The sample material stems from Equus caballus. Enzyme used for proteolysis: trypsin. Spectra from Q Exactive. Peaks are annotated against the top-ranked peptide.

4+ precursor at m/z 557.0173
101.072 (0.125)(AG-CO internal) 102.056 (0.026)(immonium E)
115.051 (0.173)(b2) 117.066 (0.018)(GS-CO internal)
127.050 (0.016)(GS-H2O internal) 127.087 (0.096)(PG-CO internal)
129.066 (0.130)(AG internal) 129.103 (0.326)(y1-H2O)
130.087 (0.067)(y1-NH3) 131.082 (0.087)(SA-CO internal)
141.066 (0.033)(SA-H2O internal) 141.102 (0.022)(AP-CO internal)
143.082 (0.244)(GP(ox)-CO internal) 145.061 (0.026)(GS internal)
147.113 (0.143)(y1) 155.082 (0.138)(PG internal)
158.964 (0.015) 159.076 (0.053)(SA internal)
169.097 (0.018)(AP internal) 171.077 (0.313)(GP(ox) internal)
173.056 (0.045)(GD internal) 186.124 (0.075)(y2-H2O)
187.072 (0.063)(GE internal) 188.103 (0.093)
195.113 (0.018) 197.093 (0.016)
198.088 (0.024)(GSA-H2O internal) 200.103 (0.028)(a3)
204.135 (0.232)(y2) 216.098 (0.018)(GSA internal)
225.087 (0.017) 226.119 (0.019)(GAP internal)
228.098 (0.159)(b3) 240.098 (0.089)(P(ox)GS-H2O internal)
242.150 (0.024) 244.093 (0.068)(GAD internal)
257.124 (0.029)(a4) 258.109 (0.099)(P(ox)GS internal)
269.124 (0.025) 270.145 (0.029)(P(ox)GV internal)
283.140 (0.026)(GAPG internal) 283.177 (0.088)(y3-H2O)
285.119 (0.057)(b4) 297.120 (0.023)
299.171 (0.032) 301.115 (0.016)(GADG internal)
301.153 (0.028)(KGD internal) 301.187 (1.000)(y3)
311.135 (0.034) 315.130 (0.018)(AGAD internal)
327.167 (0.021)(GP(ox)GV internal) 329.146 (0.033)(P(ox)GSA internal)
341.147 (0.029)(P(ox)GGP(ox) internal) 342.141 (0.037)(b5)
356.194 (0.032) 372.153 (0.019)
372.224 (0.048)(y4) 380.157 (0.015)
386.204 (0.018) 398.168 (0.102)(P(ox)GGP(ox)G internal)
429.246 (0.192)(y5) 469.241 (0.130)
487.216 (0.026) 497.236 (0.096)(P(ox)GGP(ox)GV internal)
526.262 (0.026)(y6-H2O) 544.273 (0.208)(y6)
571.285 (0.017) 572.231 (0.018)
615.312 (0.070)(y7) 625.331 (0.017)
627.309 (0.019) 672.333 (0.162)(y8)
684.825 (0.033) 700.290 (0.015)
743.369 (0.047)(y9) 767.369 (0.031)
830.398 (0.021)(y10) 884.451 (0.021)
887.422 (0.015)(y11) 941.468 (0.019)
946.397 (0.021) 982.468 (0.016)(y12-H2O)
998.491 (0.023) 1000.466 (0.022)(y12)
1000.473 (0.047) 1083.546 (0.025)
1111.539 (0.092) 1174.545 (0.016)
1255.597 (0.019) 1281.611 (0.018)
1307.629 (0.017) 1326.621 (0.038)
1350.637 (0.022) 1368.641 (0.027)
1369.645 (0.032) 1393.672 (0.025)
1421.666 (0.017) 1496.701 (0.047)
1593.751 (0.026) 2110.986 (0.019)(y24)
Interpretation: GGP(ox)GGP(ox)GVKGDKGEP(ox)GSAGADGAPGK [70%]
Observed mass: 2224.040 Da